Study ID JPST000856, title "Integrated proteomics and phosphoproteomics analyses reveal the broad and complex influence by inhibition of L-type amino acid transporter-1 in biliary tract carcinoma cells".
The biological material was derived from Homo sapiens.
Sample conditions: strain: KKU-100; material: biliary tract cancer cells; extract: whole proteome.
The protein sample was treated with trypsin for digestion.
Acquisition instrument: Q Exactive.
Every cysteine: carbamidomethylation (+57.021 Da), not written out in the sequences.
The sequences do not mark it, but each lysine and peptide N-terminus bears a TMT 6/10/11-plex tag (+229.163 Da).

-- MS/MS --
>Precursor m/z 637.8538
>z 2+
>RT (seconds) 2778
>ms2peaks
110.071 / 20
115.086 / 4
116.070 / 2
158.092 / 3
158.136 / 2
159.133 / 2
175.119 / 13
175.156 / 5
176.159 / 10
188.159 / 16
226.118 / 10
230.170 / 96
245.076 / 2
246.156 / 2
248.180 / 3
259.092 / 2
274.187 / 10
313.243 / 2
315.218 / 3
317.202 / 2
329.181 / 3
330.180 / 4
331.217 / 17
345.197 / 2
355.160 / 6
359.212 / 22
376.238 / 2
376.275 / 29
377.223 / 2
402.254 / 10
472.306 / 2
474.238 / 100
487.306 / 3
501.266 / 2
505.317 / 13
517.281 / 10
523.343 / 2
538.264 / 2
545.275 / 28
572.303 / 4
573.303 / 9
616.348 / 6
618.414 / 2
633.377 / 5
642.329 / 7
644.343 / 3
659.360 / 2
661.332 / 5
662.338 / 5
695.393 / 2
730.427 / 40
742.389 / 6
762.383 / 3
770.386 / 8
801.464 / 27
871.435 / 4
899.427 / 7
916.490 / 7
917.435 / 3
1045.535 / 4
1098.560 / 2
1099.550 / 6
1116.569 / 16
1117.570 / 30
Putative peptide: EDAPQEK, confident
Mods: only the fixed ones
Molecular formula: C49[13C]8H93N11[15N]2O19
Calculated monoisotopic mass: 1273.6920 Da
Share of listed intensity explained: 66%
Stretches of unproven order: none
Annotation: 474.238 (b2) | 230.170 (intact tag) | 730.427 (y4) | 376.275 (y1) | 545.275 (b3) | 801.464 (y5) | 359.212 (b1) | 331.217 (a1) | 505.317 (y2) | 517.281 (a3) | 226.118 (int PQ) | 770.386 (b5) | 899.427 (b6) | 642.329 (b4) | 916.490 (y6) | 355.160 (int PQE) | 616.348 (y3-NH3) | 742.389 (a5) | 633.377 (y3) | 871.435 (a6) | 487.306 (y2-H2O)